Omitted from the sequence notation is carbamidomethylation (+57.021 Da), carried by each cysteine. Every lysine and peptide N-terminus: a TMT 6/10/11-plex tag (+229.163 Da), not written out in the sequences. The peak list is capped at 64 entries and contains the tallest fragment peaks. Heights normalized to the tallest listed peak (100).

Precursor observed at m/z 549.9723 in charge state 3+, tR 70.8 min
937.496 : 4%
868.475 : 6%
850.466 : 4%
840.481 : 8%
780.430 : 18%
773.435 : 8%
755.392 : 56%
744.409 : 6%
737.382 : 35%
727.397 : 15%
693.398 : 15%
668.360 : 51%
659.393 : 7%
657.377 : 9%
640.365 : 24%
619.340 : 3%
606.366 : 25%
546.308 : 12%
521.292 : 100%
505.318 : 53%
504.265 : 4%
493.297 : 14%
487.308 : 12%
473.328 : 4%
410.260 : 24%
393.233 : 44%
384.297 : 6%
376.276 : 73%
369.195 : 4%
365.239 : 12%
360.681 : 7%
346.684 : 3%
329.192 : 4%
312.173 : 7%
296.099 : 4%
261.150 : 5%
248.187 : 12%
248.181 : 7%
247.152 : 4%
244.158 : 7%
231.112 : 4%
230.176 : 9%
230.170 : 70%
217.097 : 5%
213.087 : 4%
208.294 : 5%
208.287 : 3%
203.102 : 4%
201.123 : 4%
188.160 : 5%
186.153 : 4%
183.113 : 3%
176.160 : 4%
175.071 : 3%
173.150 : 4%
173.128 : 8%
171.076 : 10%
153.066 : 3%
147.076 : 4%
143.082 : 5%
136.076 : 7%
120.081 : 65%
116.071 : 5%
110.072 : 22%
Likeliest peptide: YQFSLSSTEK
Conf.: confident
Elemental formula: C69[13C]8H120N14[15N]2O23
Calculated mass: 1646.8921 Da
Precursor mass error: +1.8 ppm
Share of listed intensity explained: 77%
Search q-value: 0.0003
Protein: Endoplasmic reticulum aminopeptidase 1 (ERAP1, Q9NZ08)
Location: 789-798
Organism: Homo sapiens
Observed mass: 1646.895 Da
Fragment matches:
937.496 : 4% = b6-H2O
868.475 : 6% = b5
850.466 : 4% = b5-H2O
840.481 : 8% = a5
780.430 : 18% = y5
773.435 : 8% = ?
755.392 : 56% = b4
744.409 : 6% = ?
737.382 : 35% = b4-H2O
727.397 : 15% = a4
693.398 : 15% = y4
668.360 : 51% = b3
659.393 : 7% = ?
657.377 : 9% = ?
640.365 : 24% = a3
619.340 : 3% = y9-H2O 2+
606.366 : 25% = y3
546.308 : 12% = ?
521.292 : 100% = b2
505.318 : 53% = y2
504.265 : 4% = b2-NH3
493.297 : 14% = a2
487.308 : 12% = y2-H2O
473.328 : 4% = ?
410.260 : 24% = ?
393.233 : 44% = b1
384.297 : 6% = ?
376.276 : 73% = y1
369.195 : 4% = ?
365.239 : 12% = a1
360.681 : 7% = ?
346.684 : 3% = ?
329.192 : 4% = ?
312.173 : 7% = ?
296.099 : 4% = ?
261.150 : 5% = ?
248.187 : 12% = ?
248.181 : 7% = ?
247.152 : 4% = ?
244.158 : 7% = y2-H2O 2+
231.112 : 4% = ?
230.176 : 9% = ?
230.170 : 70% = intact tag
217.097 : 5% = ?
213.087 : 4% = ?
208.294 : 5% = ?
208.287 : 3% = ?
203.102 : 4% = ?
201.123 : 4% = int. SL
188.160 : 5% = ?
186.153 : 4% = ?
183.113 : 3% = int. SL-H2O
176.160 : 4% = ?
175.071 : 3% = int. SS
173.150 : 4% = ?
173.128 : 8% = int. SL-CO
171.076 : 10% = ?
153.066 : 3% = ?
147.076 : 4% = int. SS-CO
143.082 : 5% = ?
136.076 : 7% = imm Y
120.081 : 65% = imm F
116.071 : 5% = ?
110.072 : 22% = ?

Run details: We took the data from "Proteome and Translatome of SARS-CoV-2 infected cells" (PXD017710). Sample origin: Homo sapiens. Sample details: run type: fraction series; material: cells; fraction: 5. Protease for the digest: trypsin. Mass spectrometer: Q Exactive HF. Fragmentation method: HCD.